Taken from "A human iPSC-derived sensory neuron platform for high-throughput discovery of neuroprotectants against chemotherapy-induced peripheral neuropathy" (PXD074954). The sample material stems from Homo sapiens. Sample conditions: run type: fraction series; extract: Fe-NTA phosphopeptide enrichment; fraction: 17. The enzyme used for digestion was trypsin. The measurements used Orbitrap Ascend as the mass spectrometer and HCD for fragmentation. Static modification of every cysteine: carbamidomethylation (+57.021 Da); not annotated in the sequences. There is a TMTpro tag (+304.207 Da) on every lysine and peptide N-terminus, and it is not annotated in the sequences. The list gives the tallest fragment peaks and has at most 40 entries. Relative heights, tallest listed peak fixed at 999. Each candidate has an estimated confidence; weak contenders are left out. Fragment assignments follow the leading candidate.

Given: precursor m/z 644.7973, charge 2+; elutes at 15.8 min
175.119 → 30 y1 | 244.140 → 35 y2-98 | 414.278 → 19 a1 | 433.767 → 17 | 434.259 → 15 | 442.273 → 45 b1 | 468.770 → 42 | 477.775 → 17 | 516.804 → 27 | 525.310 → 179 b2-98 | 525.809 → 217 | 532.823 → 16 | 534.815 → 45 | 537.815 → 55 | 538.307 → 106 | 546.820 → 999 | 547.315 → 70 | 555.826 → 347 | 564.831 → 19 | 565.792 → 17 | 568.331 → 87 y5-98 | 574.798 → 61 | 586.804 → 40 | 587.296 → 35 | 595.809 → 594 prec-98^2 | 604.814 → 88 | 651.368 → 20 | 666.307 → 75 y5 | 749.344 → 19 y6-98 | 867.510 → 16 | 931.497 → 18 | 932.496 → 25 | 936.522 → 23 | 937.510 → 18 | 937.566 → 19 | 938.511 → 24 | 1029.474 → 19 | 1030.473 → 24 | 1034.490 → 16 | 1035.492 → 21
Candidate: HT(+79.97)PARS(+79.97)R
Probability correct: 99%
Modifications: phosphorylation on T2 and phosphorylation on S6 | Elemental formula: C41[13C]7H84N16[15N]2O19P2 | Monoisotopic mass: 1287.5811 Da | Error: -0.8 ppm | Intensity explained: 30% | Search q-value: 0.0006 | Source protein: Transformer-2 protein homolog beta (TRA2B, P62995) | Location: 32-38 | Measured neutral mass: 1287.580 Da | Stretches of unproven order: P3-S6